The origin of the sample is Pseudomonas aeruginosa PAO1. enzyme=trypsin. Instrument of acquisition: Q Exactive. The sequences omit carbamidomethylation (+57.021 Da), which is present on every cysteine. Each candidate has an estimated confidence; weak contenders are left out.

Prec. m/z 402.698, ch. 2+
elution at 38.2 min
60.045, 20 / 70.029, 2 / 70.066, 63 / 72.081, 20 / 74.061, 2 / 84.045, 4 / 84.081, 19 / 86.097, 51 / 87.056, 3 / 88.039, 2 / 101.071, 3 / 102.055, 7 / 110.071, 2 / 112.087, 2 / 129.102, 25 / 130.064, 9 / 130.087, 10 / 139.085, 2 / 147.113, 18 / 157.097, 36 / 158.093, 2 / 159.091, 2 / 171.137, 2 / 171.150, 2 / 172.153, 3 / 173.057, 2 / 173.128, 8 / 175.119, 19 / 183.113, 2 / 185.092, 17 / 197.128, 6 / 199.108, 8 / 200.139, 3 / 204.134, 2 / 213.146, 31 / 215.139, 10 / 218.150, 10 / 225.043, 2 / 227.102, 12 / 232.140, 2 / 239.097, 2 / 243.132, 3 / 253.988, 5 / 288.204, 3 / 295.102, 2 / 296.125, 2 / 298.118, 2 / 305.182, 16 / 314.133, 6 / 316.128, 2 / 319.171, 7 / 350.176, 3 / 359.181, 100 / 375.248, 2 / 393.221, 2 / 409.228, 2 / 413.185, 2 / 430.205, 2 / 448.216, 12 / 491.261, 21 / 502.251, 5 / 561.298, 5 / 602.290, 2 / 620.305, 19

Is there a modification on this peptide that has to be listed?
No.

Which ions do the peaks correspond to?
a1 60.045, imm P 70.066, imm E-H2O 84.045, imm K-NH3 84.081, imm E 102.055, y1-H2O 129.102, y1-NH3 130.087, y1 147.113, a2 157.097, imm W 159.091, b2 185.092, internal-PE-CO 199.108, y2-H2O 200.139, y2 218.150, internal-PE 227.102, b3-H2O 296.125, internal-EW-H2O 298.118, y3 305.182, b3 314.133, internal-EW 316.128, y6-H2O^2+ 350.176, y6^2+ 359.181, internal-PEW 413.185, y4 491.261, y5-H2O 602.290, y5 620.305

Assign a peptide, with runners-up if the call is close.
SPEWSAK
Estimated confidence: 99%

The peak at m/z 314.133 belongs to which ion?
You are looking at b3 at m/z 314.133, which corresponds to the first 3 residues (SPE), charge 1+.

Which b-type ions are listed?
b2 and b3.

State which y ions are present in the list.
y1, y2, y3, y4, y5 and y6.

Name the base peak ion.
Peak at m/z 359.181, assigned y6^2+: the last 6 residues (PEWSAK), charge 2+.